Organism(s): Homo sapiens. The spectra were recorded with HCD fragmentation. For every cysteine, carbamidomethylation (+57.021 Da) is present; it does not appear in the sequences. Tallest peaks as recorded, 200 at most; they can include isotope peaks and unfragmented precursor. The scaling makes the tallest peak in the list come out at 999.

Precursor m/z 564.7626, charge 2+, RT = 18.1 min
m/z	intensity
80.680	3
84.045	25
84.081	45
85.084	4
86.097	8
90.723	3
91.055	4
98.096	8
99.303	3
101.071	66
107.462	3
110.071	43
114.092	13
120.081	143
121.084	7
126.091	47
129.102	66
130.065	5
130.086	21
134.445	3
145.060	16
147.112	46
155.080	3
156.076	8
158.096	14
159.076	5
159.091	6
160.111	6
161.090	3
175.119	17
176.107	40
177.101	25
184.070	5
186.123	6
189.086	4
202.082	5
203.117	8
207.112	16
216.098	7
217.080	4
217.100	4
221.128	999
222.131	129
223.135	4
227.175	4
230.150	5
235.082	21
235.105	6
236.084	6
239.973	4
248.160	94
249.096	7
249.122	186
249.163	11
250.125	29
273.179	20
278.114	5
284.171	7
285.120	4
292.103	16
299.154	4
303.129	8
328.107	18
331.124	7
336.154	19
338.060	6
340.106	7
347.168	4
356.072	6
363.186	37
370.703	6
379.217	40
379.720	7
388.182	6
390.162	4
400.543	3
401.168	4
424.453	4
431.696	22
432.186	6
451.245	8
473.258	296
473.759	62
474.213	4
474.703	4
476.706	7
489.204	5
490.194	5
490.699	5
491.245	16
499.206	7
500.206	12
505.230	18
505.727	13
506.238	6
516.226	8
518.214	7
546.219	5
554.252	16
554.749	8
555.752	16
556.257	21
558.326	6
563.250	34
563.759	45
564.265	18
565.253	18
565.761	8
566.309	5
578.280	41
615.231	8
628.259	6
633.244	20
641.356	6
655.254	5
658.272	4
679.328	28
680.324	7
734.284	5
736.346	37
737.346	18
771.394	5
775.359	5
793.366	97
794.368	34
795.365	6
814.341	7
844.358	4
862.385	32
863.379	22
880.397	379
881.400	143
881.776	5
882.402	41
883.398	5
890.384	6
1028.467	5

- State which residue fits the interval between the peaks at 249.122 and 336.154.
  The gap is 87.032, which matches serine (S), residue mass 87.032.

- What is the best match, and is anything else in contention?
  TFSGGTSQDTK, probability 99%

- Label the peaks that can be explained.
  84.045 is imm. Q-NH3, 84.081 is imm. K-NH3, 85.084 is imm. K-NH3 iso1, 101.071 is imm. Q, 120.081 is imm. F, 121.084 is imm. F iso1, 129.102 is y(1)-H2O, 130.086 is y(1)-NH3, 145.060 is internal-SG, 147.112 is y(1), 159.076 is internal-GT, 161.090 is internal-TS-CO, 184.070 is internal-SGG-H2O, 189.086 is internal-TS, 202.082 is internal-SGG, 207.112 is internal-FS-CO, 216.098 is internal-SQ, 217.080 is internal-DT, 221.128 is a(2), 222.131 is a(2) iso1, 223.135 is a(2) iso2, 230.150 is y(2)-H2O, 235.105 is internal-FS, 248.160 is y(2), 249.122 is b(2), 249.163 is y(2) iso1, 250.125 is b(2) iso1, 303.129 is internal-SGGT, 331.124 is internal-SQD, 336.154 is b(3), 363.186 is y(3), 388.182 is y(8)-H2O++, 431.696 is y(9)-H2O++, 432.186 is b(5)-H2O, 474.213 is y(4)-NH3, 491.245 is y(4), 505.230 is y(10)-H2O++, 505.727 is y(10)-H2O++ iso1, 555.752 is prec-H2O++, 556.257 is prec-H2O++ iso1, 578.280 is y(5), 679.328 is y(6), 736.346 is y(7), 737.346 is y(7) iso1, 775.359 is y(8)-H2O, 793.366 is y(8), 794.368 is y(8) iso1, 795.365 is y(8) iso2, 862.385 is y(9)-H2O, 880.397 is y(9), 881.400 is y(9) iso1, 882.402 is y(9) iso2, 883.398 is y(9) iso3

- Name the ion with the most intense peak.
  m/z 221.128 is a(2): the first 2 residues (TF), charge 1+, minus CO.